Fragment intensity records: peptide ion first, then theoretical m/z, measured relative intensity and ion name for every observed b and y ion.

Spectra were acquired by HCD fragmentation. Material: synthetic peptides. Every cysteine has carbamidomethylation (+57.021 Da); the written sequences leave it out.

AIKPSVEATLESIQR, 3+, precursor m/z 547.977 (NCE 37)
• 175.119 [31] (y1)
• 185.128 [8] (b2)
• 303.178 [14] (y2)
• 313.223 [2] (b3)
• 363.213 [4] (b7++)
• 398.732 [2] (b8++)
• 416.262 [13] (y3)
• 497.308 [3] (b5)
• 503.294 [74] (y4)
• 596.377 [11] (b6)
• 632.336 [100] (y5)
• 725.419 [17] (b7)
• 745.420 [35] (y6)
• 796.456 [10] (b8)
• 846.468 [21] (y7)
• 897.504 [7] (b9)
• 917.505 [10] (y8)
• 1046.548 [2] (y9)

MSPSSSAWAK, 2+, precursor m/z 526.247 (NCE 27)
• 147.113 [6] (y1)
• 219.080 [10] (b2)
• 417.211 [100] (y8++)
• 460.727 [8] (y9++)
• 562.298 [1] (y5)
• 649.330 [7] (y6)
• 736.362 [11] (y7)
• 833.415 [31] (y8)
• 905.382 [4] (b9)
• 920.447 [9] (y9)

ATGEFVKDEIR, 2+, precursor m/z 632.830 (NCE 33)
• 173.092 [32] (b2)
• 175.119 [30] (y1)
• 230.114 [5] (b3)
• 288.203 [72] (y2)
• 330.687 [8] (y5++)
• 359.156 [24] (b4)
• 380.222 [6] (y6++)
• 417.246 [37] (y3)
• 453.756 [32] (y7++)
• 489.232 [2] (b9++)
• 506.225 [9] (b5)
• 518.277 [12] (y8++)
• 532.273 [46] (y4)
• 546.788 [56] (y9++)
• 597.312 [51] (y10++)
• 605.293 [4] (b6)
• 660.367 [100] (y5)
• 733.388 [1] (b7)
• 759.436 [61] (y6)
• 848.415 [4] (b8)
• 906.504 [58] (y7)
• 977.457 [5] (b9)
• 1035.547 [9] (y8)
• 1090.542 [1] (b10)
• 1092.568 [42] (y9)
• 1193.616 [3] (y10)